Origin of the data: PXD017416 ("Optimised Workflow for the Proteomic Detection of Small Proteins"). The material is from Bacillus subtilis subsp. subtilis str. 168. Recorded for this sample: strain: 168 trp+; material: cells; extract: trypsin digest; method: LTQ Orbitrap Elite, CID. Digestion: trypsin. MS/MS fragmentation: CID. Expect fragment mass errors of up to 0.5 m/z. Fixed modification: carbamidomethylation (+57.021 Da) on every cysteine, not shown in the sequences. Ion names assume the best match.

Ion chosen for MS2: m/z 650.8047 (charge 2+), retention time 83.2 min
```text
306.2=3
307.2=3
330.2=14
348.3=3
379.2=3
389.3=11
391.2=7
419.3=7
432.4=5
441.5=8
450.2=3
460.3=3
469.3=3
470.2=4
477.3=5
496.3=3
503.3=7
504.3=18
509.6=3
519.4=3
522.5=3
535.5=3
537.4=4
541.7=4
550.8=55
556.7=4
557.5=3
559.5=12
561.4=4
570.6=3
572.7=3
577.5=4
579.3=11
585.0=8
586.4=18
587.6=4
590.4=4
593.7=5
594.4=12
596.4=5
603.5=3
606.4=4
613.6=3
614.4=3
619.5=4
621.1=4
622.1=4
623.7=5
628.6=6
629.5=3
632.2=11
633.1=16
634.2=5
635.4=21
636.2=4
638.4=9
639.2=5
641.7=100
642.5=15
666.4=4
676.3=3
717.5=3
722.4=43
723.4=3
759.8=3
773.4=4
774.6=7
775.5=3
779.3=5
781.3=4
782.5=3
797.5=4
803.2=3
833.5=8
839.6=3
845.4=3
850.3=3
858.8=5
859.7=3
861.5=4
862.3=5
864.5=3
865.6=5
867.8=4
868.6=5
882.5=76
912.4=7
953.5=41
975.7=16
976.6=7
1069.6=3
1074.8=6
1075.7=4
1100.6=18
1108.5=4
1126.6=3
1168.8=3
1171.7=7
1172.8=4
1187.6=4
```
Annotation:
389.3 → y3
504.3 → y4
635.4 → y5
722.4 → y6
882.5 → y7
953.5 → y8
1100.6 → y9
550.8 → y9(2+)
1187.6 → y10
594.4 → y10(2+)
348.3 → b3
419.3 → b4
579.3 → b5
666.4 → b6
797.5 → b7
912.4 → b8
1126.6 → b10
864.5 → y7-H2O
330.2 → b3-H2O
638.4 → a6
641.7 → p-H2O(2+)
636.2 → y5 isotope
723.4 → y6 isotope
Suggested sequence: LSFACSMDTLR 0.99
Modifications: only the fixed ones
Elemental formula: C54H89N15O18S2
Calculated mass: 1299.5951 Da
Explained intensity: 55%
Source protein: Probable N-acetyl-LL-diaminopimelate aminotransferase (dapX, P16524)
Position in protein: 359-369
Protein's organism: Bacillus subtilis
Order not shown by the fragments: T9-L10